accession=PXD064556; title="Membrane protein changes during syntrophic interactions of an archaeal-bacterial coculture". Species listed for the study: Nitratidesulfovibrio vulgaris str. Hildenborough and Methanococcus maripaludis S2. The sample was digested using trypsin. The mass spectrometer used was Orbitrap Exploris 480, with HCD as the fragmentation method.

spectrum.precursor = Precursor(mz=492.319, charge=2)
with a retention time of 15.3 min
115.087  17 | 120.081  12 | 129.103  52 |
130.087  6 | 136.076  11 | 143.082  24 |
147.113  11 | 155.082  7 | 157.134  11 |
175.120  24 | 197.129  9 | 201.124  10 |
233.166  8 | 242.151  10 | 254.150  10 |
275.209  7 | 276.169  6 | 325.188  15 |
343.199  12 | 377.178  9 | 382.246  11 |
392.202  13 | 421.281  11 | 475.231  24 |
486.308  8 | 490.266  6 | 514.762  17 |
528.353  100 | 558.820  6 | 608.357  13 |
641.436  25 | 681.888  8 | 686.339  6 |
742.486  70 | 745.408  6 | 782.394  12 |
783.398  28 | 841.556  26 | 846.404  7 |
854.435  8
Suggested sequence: AAVTIPGVKK (confident, 99%)
Calculated mass: 982.6175 Da
Explained intensity: 63%
Cleavages seen: 6 of 9
Source protein: Formylmethanofuran--tetrahydromethanopterin formyltransferase (ftr, Q6LWU5)
Taxon: Methanococcus maripaludis
Precursor neutral mass: 982.623 Da
Order not fixed by the main ion series: P6-V8
Explained peaks: {"115.087": "a2", "129.103": "y1-H2O", "130.087": "y1-NH3", "143.082": "b2", "147.113": "y1", "155.082": "int PG", "201.124": "int VT", "242.151": "b3", "254.150": "int PGV", "275.209": "y2", "325.188": "b4-H2O", "343.199": "b4", "382.246": "int PGVK", "421.281": "y8^2+", "528.353": "y5", "641.436": "y6", "742.486": "y7", "841.556": "y8"}